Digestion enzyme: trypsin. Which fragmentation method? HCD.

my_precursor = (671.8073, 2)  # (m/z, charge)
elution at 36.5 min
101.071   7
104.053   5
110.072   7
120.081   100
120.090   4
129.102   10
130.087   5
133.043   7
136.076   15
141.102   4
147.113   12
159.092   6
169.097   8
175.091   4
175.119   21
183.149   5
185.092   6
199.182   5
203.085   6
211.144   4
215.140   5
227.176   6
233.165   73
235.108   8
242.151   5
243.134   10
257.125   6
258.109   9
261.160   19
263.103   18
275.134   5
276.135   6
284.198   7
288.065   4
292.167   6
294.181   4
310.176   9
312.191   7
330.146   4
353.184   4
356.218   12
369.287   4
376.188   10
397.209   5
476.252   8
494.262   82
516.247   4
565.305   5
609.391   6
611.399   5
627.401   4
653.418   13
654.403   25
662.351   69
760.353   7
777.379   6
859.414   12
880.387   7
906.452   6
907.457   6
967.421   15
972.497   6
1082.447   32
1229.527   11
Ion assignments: y1 (147.113), y2 (310.176), y3 (397.209), y4 (494.262), y6 (662.351), y7 (777.379), y8 (880.387), y9 (967.421), y10 (1082.447), b2 (261.160), b3 (376.188), y1-H2O (129.102), y1-NH3 (130.087), y2-H2O (292.167), y4-H2O (476.252), y7-NH3 (760.353), a2 (233.165), int PA-CO (141.102), int PA (169.097), int PS (185.092), int FD-CO (235.108), int FD (263.103), int PAPS (353.184), int PAPSY (516.247), imm(F) (120.081), imm(Y) (136.076)
Likeliest peptide: IFDSCDPAPSYK (prob. 0.99)
Modified residues: none
Formula: C60H87N13O20S
Intensity explained: 66%
Bonds covered: 9 of 11
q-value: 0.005
Stretches of unproven order: I1-F2, P7-A8